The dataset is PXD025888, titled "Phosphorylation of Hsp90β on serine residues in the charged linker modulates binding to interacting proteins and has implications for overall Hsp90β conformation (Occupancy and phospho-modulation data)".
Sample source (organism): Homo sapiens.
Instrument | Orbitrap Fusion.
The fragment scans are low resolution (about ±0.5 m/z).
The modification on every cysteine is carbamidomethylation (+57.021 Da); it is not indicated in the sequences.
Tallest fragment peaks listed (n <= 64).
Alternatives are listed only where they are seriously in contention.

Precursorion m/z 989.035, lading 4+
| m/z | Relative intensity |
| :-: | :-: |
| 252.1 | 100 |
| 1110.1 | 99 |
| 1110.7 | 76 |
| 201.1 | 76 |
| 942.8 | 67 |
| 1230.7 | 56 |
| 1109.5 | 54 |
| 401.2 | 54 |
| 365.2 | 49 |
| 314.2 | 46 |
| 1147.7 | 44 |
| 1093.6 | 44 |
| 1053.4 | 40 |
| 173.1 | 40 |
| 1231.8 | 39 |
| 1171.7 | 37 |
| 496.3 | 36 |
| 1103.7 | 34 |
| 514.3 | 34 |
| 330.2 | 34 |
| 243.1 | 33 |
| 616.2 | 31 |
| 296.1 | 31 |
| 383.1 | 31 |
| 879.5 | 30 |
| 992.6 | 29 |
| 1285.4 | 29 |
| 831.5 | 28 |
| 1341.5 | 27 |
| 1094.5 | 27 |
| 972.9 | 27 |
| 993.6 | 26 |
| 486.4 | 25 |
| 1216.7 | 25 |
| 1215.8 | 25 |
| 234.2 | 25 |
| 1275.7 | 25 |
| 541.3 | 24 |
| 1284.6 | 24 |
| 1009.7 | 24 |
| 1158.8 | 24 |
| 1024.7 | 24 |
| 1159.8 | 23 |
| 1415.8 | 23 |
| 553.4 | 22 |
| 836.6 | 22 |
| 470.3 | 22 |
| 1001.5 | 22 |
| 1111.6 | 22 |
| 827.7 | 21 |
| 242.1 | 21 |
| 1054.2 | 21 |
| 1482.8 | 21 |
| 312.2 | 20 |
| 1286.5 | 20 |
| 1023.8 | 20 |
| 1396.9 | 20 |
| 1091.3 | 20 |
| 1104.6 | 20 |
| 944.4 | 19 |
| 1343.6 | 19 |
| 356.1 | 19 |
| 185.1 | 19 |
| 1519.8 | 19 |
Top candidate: ISLEALGILQSFIHDVGLYPDQEAIHTLSAQLDLPK(+8)
Confidence in the match: 0.99
Formula: C174[13C]6H286N42[15N]2O55
Explained intensity: 43%
Bond coverage: 16 of 35
Interpreted peaks: y2 = 252.1; y3 = 365.2; y8 = 879.5; y9 = 992.6; y10 = 1093.6; y11 = 1230.7; y12 = 1343.6; y15^2 = 836.6; y20^2 = 1109.5; y21^2 = 1158.8; y23^2 = 1284.6; y24^2 = 1341.5; y26^3 = 972.9; y31^3 = 1147.7; b2 = 201.1; b3 = 314.2; b5 = 514.3; y2-18 = 234.2; y23-18^2 = 1275.7; b5-18 = 496.3; a2 = 173.1; y10 M+1 = 1094.5; y11 M+1 = 1231.8